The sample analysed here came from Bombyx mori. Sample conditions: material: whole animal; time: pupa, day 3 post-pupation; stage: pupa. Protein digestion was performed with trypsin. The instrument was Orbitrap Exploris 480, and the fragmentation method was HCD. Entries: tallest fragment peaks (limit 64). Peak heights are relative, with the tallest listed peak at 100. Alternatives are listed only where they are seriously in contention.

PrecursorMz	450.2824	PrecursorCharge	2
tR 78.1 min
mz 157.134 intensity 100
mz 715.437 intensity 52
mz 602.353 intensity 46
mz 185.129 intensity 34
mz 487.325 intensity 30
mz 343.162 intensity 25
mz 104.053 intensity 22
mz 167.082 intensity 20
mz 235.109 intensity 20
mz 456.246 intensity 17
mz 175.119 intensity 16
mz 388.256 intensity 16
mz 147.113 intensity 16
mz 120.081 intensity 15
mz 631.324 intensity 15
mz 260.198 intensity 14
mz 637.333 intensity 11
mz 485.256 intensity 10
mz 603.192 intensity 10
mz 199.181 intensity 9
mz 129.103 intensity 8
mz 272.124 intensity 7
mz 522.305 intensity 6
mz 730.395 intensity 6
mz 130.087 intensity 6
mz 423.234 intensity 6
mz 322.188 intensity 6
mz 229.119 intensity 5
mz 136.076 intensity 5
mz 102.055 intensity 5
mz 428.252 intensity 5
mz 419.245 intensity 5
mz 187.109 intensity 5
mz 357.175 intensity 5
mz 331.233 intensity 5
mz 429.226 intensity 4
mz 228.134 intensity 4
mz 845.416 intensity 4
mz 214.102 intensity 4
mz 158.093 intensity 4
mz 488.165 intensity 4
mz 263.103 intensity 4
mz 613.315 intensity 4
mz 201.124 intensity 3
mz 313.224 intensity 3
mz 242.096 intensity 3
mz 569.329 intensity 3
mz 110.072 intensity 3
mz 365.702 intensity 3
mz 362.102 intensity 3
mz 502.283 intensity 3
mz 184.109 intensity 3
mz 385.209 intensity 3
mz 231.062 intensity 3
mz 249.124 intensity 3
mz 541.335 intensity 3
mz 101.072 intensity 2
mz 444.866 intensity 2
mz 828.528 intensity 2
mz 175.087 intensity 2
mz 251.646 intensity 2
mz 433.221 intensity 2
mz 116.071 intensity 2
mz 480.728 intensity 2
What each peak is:
mz,ion
147.113,y1
260.198,y2
331.233,y3
388.256,y4
487.325,y5
602.353,y6
715.437,y7
828.528,y8
185.129,b2
569.329,b6
129.103,y1-H2O
130.087,y1-NH3
313.224,y3-H2O
157.134,a2
541.335,a6
201.124,int(ID-CO)
228.134,int(VGA)
229.119,int(ID)
272.124,int(DVG)
343.162,int(DVGA)
385.209,int(IDVG)
ID: ALIDVGAIK
Estimated confidence: very strong, 99%
PTMs: none | Chemical formula: C41H74N10O12 | Monoisotopic mass: 898.5488 Da | Error: +1.6 ppm | Cleavages seen: 8 of 8 | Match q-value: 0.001 | Taxon: Bombyx mori